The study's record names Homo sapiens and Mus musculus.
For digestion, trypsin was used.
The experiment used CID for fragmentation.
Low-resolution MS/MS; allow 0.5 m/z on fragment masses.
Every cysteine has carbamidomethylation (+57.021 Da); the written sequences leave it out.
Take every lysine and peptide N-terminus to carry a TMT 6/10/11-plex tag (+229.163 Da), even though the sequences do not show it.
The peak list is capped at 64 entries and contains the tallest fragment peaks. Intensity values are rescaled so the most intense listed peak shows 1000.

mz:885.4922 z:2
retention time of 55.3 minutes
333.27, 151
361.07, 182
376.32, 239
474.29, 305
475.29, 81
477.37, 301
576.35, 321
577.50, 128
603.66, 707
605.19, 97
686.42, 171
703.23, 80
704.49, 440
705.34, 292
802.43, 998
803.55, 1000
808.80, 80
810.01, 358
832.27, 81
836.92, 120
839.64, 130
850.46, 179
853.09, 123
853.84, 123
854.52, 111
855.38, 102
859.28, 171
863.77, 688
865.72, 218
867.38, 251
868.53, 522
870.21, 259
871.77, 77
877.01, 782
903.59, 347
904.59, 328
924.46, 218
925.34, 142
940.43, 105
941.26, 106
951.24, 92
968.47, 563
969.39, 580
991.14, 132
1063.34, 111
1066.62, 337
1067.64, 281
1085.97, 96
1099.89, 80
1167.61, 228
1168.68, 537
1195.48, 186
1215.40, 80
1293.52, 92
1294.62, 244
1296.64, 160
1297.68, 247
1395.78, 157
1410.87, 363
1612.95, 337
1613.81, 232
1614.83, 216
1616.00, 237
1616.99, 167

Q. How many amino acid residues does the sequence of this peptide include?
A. It has 11 residues.

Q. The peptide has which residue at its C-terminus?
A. Lysine (K).

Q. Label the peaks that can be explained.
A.
376.32,y1 +K
477.37,y2 +T
576.35,y3 +V
802.43,y5 +PE
903.59,y6 +T
1066.62,y7 +Y
1167.61,y8 +T
1296.64,y9 +E
361.07,b1 +M
474.29,b2 +L
704.49,b4 +ET
867.38,b5 +Y
968.47,b6 +T
1293.52,b9 +PEV
686.42,b4-H2O
333.27,a1
475.29,b2 iso1
577.50,y3 iso1
1067.64,y7 iso1

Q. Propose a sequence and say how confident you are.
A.
* MLETYTPEVTK (confident)

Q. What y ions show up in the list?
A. y1, y2, y3, y5, y6, y7, y8 and y9.

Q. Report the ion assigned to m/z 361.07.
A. What appears at m/z 361.07 is b1, namely the first residue (M), charge 1+.